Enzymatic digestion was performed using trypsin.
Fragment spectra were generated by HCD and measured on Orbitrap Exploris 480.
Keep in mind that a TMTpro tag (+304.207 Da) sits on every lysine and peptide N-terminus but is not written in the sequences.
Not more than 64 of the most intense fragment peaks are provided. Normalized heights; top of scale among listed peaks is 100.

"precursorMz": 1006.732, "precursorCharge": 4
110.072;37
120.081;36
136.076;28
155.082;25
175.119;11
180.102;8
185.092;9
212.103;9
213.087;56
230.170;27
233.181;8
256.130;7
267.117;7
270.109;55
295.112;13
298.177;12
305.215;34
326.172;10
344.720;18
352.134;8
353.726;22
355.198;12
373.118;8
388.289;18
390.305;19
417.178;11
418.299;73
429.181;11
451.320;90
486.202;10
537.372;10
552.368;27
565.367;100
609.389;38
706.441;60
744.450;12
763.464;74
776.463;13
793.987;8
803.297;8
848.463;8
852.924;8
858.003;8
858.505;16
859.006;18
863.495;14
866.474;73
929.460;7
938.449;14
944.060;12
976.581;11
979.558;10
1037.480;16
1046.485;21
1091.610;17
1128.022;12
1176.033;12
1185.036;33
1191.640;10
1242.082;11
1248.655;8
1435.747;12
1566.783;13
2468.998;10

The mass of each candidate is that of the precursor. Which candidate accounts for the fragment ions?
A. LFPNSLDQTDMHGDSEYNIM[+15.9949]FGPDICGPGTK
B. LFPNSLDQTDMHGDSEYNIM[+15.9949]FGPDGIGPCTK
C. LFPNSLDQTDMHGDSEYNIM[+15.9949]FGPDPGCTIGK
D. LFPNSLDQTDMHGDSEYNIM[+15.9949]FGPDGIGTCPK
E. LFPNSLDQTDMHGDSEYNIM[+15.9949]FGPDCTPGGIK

A = LFPNSLDQTDMHGDSEYNIM[+15.9949]FGPDICGPGTK.

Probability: 99%
Ion assignments: y1 (451.320); y2 (552.368); y3 (609.389); y4 (706.441); y4^2+ (353.726); y5 (763.464); y6 (866.474); y7 (979.558); y9 (1191.640); y10 (1248.655); b1 (418.299); b2 (565.367); b4 (776.463); b5 (863.495); b6 (976.581); b7 (1091.610); b10 (1435.747); b11 (1566.783); b14^2+ (938.449); b16^2+ (1046.485); b17^2+ (1128.022); b18^2+ (1185.036); y4-18^2+ (344.720); y6-18 (848.463); b16-18^2+ (1037.480); b18-18^2+ (1176.033); a1 (390.305); a2 (537.372); int(GP) (155.082); int(PD-28) (185.092); int(PN) (212.103); int(PD) (213.087); int(PGT) (256.130); int(M[+15.9949]F-28) (267.117); int(GPD) (270.109); int(M[+15.9949]F) (295.112); int(PDI) (326.172); int(M[+15.9949]FG) (352.134); int(FGPD) (417.178); int(PDIC) (429.181); int(PDICG) (486.202); imm H (110.072); imm F (120.081); imm Y (136.076); whole tag (305.215)